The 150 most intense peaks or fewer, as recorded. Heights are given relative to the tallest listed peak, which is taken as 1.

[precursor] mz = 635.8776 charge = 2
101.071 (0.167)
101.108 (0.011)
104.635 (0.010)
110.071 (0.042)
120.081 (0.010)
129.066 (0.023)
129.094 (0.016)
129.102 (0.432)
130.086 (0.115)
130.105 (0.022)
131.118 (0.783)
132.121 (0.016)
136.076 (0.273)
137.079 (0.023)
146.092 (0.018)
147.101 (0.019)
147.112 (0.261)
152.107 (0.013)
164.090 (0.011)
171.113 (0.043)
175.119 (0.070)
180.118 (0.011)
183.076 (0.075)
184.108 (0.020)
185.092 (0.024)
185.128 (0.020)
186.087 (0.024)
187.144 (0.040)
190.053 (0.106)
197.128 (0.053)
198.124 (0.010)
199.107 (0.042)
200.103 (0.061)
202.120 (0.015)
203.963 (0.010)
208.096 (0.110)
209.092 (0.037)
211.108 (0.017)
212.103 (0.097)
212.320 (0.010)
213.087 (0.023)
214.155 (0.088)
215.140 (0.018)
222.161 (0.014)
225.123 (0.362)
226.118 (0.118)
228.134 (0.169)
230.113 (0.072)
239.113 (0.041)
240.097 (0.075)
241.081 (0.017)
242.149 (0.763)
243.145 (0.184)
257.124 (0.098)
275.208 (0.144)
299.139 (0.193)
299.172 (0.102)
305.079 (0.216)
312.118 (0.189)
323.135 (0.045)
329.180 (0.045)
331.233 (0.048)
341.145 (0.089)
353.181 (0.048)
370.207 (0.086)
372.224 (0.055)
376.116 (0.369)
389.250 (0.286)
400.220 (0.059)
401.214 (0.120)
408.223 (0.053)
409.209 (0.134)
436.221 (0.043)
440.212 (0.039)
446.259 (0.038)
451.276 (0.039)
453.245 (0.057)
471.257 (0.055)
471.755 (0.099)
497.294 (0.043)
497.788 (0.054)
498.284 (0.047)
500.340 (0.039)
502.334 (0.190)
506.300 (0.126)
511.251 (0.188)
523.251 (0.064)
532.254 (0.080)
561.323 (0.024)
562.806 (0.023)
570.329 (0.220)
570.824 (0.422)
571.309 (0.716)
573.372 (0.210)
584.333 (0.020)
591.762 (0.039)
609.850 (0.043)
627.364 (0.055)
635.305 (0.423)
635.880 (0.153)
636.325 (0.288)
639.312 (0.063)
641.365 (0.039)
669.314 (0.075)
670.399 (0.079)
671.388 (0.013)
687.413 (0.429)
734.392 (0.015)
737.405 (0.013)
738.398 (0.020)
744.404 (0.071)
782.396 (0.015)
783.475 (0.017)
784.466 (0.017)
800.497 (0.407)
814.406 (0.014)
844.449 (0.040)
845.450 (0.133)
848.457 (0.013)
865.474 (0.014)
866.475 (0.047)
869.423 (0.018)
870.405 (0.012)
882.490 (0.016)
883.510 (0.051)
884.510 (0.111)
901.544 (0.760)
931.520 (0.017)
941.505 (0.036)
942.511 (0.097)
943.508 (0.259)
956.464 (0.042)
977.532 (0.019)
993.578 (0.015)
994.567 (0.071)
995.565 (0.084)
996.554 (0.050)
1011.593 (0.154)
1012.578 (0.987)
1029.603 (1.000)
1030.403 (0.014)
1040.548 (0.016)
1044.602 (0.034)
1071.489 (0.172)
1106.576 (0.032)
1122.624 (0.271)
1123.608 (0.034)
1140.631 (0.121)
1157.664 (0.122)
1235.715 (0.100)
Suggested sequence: LQQTLNALNKK (99%)
Mods: none | Intensity explained: 54% | Protein match: Ras GTPase-activating-like protein IQGAP2 (IQGAP2, Q13576) | Protein's organism: Homo sapiens | Precursor neutral mass: 1269.741 Da | Stretches of unproven order: none
Peak assignments: 101.071 (immonium Q) | 101.108 (immonium K) | 129.102 (y1-H2O) | 130.086 (y1-NH3) | 130.105 (y1-H2O 13C) | 147.112 (y1) | 185.128 (internal AL) | 186.087 (internal NA) | 187.144 (internal TL-CO) | 197.128 (internal TL-H2O) | 202.120 (internal QT-CO) | 212.103 (internal QT-H2O) | 214.155 (a2) | 215.140 (internal TL) | 225.123 (b2-NH3) | 228.134 (internal LN) | 230.113 (internal QT) | 242.149 (b2) | 243.145 (internal NK) | 257.124 (internal QQ) | 275.208 (y2) | 299.172 (internal LNA) | 329.180 (internal TLN) | 353.181 (b3-NH3) | 370.207 (b3) | 372.224 (y3-NH3) | 389.250 (y3) | 400.220 (internal TLNA) | 451.276 (y8^2) | 453.245 (b4-H2O) | 471.257 (b4) | 502.334 (y4) | 506.300 (y9-H2O^2) | 570.329 (y10-H2O^2) | 570.824 (y10-NH3^2) | 573.372 (y5) | 584.333 (b5) | 627.364 (precursor-NH3^2) | 635.880 (precursor^2) | 687.413 (y6) | 783.475 (y7-NH3) | 800.497 (y7) | 865.474 (b8-NH3) | 884.510 (y8-NH3) | 901.544 (y8) | 996.554 (b9) | 1011.593 (y9-H2O) | 1012.578 (y9-NH3) | 1029.603 (y9) | 1140.631 (y10-NH3) | 1157.664 (y10)

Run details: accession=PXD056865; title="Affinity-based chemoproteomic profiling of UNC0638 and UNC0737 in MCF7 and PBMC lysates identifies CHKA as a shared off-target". The analysed material came from Homo sapiens. The sample: strain: peripheral blood mononuclear cells; material: whole cell lysate; extract: affinity pull-down on immobilised UNC0965 (biotinylated UNC0638). The protease used was trypsin. Data acquired on Q Exactive. The software merged each recognised isotope cluster into one peak at charge 1.